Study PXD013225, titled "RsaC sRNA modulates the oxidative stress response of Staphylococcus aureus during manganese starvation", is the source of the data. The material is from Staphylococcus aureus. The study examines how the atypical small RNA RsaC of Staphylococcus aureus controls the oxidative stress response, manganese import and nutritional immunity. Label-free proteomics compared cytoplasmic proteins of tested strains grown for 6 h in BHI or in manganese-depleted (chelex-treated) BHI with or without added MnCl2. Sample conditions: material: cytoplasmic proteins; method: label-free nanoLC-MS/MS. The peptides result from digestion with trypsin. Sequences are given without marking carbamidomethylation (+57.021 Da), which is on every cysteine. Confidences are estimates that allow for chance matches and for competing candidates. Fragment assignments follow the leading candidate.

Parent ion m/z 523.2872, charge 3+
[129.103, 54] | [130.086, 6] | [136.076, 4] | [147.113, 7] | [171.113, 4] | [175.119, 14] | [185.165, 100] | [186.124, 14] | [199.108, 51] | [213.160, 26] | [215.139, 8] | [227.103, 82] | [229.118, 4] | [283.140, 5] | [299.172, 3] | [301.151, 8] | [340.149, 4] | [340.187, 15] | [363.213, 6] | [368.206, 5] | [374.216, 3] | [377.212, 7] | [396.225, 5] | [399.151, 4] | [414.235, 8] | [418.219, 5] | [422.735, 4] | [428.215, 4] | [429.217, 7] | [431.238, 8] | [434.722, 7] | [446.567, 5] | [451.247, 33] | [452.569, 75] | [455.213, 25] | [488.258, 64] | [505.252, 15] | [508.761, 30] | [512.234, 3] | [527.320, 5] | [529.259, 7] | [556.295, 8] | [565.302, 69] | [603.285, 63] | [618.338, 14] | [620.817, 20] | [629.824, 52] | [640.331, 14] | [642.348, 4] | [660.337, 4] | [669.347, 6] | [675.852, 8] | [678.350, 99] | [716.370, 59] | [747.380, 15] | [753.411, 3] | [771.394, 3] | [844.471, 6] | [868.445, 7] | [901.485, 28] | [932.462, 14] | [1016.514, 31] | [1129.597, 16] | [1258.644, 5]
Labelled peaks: 175.119 is y1, 185.165 is a2, 186.124 is internal GK, 199.108 is internal PE-CO, 213.160 is b2, 227.103 is internal PE, 229.118 is internal ID, 301.151 is internal DGK, 340.187 is internal IPE, 374.216 is y3, 414.235 is internal IDGK, 422.735 is y8++, 431.238 is y4, 451.247 is y9++, 452.569 is y13+++, 455.213 is internal PEID, 488.258 is y5, 508.761 is y10++, 512.234 is internal PEIDG, 556.295 is y11-H2O++, 565.302 is y11++, 603.285 is y6, 620.817 is y12-H2O++, 629.824 is y12++, 640.331 is internal PEIDGK, 669.347 is y13-H2O++, 678.350 is y13++, 716.370 is y7, 844.471 is y8, 901.485 is y9, 1016.514 is y10, 1129.597 is y11, 1258.644 is y12
Candidate sequences:
1. VIPEIDGKLDGGAQR | 99%
Mods: none; Error: +2.0 ppm; Matched intensity: 81%; Backbone bonds with an ion: 12 of 14; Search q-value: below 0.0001; Measured neutral mass: 1566.840 Da